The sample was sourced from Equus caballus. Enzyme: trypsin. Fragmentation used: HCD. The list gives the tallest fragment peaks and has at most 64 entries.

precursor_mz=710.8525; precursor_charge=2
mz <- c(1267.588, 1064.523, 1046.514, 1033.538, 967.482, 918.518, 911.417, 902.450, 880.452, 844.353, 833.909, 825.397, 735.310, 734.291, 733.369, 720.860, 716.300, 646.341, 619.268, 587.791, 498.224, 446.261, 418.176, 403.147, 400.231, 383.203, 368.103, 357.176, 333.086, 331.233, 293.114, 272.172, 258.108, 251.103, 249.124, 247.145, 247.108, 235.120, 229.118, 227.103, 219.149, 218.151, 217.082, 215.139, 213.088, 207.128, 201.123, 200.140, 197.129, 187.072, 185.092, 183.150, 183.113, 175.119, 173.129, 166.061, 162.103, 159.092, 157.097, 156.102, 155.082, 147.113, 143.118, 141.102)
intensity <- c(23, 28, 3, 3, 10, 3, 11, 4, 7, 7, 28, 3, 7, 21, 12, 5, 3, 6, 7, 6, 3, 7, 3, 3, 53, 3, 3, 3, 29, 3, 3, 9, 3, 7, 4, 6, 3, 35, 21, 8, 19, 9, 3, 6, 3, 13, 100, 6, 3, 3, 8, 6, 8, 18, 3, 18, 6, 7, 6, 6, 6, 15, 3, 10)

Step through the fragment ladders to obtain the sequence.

Converting the precursor at m/z 710.8525 (2+) to neutral mass gives 1419.690 Da.

y ladder (C-terminus first), start = water + proton (19.018):
y1 147.113: +128.095 = K
y2 218.151: +71.038 = A
y3 331.233: +113.082 = L/I
y4 446.261: +115.028 = D
y6 646.341: +200.080 = a gap that could be A + E
y7 733.369: +87.028 = S
y8 880.452: +147.083 = F
y9 967.482: +87.030 = S
y10 1064.523: +97.041 = P
Taking the last y ion from MH+ leaves 356.17 = an open gap

The b series is read from the N-terminus and starts from a proton (1.007):
b2 229.118: +228.111 = a gap that could be D + L/I, or E + V, or M + P
b3 357.176: +128.058 = Q

Reading, N- to C-terminus: [228.111 Da]QPSFS[200.080 Da]DLAK (unresolved stretches are given as masses). Leu and Ile weigh the same, so both are written L.

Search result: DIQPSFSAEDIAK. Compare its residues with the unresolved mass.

228.111: DI, 228.111 by calculation
200.080: AE, 200.080 by calculation
Whole peptide: calculated 1419.688 Da, measured 1419.690.

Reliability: 0.99
Labelled peaks:
y1: 147.113
y2: 218.151
y3: 331.233
y4: 446.261
y6: 646.341
y7: 733.369
y8: 880.452
y9: 967.482
y10: 1064.523
b2: 229.118
b3: 357.176
y2-H2O: 200.140
y10-H2O: 1046.514
y11-H2O++: 587.791
a2: 201.123
int SAED: 403.147
int PSFSAE: 619.268